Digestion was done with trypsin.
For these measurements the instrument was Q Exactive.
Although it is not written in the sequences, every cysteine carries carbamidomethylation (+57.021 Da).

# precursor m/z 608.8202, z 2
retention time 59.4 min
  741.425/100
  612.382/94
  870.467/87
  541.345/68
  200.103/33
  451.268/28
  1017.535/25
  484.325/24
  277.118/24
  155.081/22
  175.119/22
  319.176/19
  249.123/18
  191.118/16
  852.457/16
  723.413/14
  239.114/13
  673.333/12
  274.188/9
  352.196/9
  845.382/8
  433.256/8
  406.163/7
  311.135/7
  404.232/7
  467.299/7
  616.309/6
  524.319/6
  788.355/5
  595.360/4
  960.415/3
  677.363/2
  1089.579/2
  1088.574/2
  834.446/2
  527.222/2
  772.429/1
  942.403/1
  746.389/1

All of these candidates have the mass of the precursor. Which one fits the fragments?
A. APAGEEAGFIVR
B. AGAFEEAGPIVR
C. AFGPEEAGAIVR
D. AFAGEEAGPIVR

(B)

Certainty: 99%
Matched peaks:
741.425 y7
612.382 y6
870.467 y8
541.345 y5
200.103 b3
1017.535 y9
484.325 y4
277.118 internal-FE
155.081 internal-GP
175.119 y1
249.123 internal-FE-28
852.457 y8-18
723.413 y7-18
274.188 y2
406.163 internal-FEE
467.299 y4-17
524.319 y5-17
595.360 y6-17
1089.579 y10 13C
1088.574 y10